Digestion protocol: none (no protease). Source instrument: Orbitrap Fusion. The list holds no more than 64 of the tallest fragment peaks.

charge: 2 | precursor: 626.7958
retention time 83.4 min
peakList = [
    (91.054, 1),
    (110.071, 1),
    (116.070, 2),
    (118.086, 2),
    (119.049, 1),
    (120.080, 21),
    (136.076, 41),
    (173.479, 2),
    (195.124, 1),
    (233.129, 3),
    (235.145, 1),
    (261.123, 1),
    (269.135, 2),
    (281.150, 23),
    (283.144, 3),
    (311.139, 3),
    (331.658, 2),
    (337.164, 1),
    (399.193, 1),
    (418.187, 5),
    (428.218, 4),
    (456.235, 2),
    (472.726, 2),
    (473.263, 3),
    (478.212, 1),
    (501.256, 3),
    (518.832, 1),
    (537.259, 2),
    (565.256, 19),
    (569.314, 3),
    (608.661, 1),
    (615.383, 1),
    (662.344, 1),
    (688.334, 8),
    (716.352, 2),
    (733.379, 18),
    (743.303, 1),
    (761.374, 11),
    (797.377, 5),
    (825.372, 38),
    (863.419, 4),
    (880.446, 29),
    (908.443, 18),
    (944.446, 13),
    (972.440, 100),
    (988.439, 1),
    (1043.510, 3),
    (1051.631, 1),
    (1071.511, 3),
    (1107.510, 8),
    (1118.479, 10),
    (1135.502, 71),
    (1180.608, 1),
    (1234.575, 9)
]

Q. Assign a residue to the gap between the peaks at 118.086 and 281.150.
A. The gap comes to 163.064. The residue that fits is tyrosine (Y), residue mass 163.063.

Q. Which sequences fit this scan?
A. RM[+15.9949]NFPYFYV (confidence 99%)

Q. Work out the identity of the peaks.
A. y(1) (118.086), immonium F (120.080), immonium Y (136.076), PY-28 internal (233.129), PY internal (261.123), y(2) (281.150), YF-28 internal (283.144), YF internal (311.139), b(5)(2+) (331.658), b(3) (418.187), y(3) (428.218), b(7)-17(2+) (478.212), b(4)-64 (501.256), a(4) (537.259), b(4) (565.256), y(5) (688.334), b(6)-64 (761.374), a(6) (797.377), b(6) (825.372), b(7)-64 (908.443), a(7) (944.446), b(7) (972.440), b(8)-64 (1071.511), a(8) (1107.510), b(8)-17 (1118.479), b(8) (1135.502)

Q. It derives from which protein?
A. Small integral membrane protein 10-like protein 1 (SMIM10L1, P0DMW3), residues 46 to 54.